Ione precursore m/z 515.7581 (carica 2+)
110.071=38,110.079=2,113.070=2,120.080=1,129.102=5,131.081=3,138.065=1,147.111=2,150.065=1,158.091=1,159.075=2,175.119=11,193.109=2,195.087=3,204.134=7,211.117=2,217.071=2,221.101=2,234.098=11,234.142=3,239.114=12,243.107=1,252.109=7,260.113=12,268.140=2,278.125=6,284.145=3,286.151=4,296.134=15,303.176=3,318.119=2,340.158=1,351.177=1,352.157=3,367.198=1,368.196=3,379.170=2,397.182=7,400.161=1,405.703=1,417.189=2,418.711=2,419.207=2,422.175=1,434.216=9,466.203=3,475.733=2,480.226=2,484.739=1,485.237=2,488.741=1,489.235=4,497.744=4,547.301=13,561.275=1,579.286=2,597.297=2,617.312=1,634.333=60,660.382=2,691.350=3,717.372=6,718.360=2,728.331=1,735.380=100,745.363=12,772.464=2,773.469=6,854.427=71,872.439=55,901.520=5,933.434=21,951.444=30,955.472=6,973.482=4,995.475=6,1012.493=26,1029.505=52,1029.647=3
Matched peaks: {"y1": 175.119, "y2": 303.176, "y3": 434.216, "y4": 547.301, "y5": 634.333, "y6": 735.380, "y6++": 368.196, "y7": 872.439, "y8": 973.482, "b2": 159.075, "b3": 296.134, "b4": 397.182, "b6": 597.297, "b7": 728.331, "y1-NH3": 158.091, "y2-NH3": 286.151, "y3-NH3": 417.189, "y5-NH3": 617.312, "y6-H2O": 717.372, "y6-NH3": 718.360, "y7-H2O": 854.427, "y8-H2O": 955.472, "b3-H2O": 278.125, "b4-H2O": 379.170, "b5-H2O": 466.203, "b6-H2O": 579.286, "a2": 131.081, "a3": 268.140, "int. TH-CO": 211.117, "int. TH-H2O": 221.101, "int. TH": 239.114, "imm(H)": 110.071}
ID: GTHTSLMQR
Match confidence: 0.99
Other contenders: n/a
Chemical formula: C41H71N15O14S
Calculated mass: 1029.5026 Da
Precursor error: -0.9 ppm
Matched intensity: 63%
Backbone bonds with an ion: 8 of 8
Order taken from the database: none

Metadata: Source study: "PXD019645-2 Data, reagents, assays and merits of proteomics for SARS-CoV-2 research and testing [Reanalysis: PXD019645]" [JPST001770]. Cleavage enzyme: trypsin. Mass spectrometer used: Orbitrap Fusion Lumos.